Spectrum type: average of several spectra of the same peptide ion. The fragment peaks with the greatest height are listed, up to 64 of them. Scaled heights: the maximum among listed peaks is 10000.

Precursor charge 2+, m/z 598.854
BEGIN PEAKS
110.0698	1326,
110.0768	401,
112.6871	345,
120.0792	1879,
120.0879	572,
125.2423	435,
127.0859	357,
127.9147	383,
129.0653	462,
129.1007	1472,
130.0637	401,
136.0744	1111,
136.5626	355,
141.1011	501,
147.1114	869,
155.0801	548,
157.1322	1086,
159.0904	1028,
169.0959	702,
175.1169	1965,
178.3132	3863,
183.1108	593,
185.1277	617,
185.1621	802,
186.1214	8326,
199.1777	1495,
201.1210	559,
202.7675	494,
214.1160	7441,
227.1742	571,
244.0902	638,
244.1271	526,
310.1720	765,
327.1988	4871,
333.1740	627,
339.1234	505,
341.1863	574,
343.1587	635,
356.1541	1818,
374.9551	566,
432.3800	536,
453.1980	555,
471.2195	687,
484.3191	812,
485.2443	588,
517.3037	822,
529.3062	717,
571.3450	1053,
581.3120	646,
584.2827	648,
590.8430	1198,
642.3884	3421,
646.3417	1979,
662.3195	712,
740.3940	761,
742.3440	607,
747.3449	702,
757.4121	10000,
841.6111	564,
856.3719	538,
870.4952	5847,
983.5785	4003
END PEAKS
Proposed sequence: NVLIN(+0.98)ASPIVR
Est. probability: 99%
Alternative assignments: n/a
Modifications: deamidation on N5
Theoretical neutral mass: 1195.6925 Da
Explained intensity: 56%
Bond coverage: 7 of 10
From protein: Low specificity L-threonine aldolase (ltaE, P75823)
What each peak is: 175.1169 [y1], 484.3191 [y4], 571.3450 [y5], 642.3884 [y6], 757.4121 [y7], 870.4952 [y8], 983.5785 [y9], 214.1160 [b2], 327.1988 [b3], 310.1720 [b3-NH3], 186.1214 [a2], 199.1777 [int. LI-CO], 227.1742 [int. LI]

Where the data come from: Origin (species): Escherichia coli. Fragmentation by HCD.